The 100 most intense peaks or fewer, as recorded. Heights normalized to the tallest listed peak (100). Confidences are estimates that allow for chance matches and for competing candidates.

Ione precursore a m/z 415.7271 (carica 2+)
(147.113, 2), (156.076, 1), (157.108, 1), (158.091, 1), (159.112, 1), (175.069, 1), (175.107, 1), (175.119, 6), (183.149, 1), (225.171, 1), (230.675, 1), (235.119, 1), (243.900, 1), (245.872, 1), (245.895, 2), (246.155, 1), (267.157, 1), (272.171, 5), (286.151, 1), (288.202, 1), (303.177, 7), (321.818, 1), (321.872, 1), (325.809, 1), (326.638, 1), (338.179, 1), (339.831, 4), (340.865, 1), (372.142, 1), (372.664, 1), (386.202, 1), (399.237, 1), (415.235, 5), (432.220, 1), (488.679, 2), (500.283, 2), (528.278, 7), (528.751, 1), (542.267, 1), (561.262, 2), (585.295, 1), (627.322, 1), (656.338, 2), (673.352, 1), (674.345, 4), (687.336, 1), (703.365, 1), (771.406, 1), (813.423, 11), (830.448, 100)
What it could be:
  RLEDAAR	90%
Formula: C33H59N13O12
Precursor error: -1.2 ppm
Bond coverage: 5 of 6
Source protein: Cardiotrophin-1 (CTF1, Q16619)
Residues: 121-127
Taxon: Homo sapiens
Neutral mass: 829.440 Da
Residues the ladder does not order: D4-A5
Fragment assignments:
- y1, 175.12
- y2, 246.16
- y4, 432.22
- y5, 561.26
- y6, 674.35
- b3, 399.24
- b5, 585.30
- b6, 656.34
- y1-H2O, 157.11
- y1-NH3, 158.09
- precursor, 830.45

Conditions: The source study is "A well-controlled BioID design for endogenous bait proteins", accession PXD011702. Organism: Homo sapiens. Recorded for this sample: strain: HCT116; material: cells; treatment: doxorubicin and biotin; dose: doxorubicin 1 µM; biotin 50 µM; time: 24 h; medium: McCoy's 5A with dialyzed FBS; extract: streptavidin enrichment of biotinylated proteins. Protease used: trypsin. Acquisition instrument: Q Exactive. Fragment m/z values are singly charged equivalents where a charge could be assigned, and as recorded otherwise.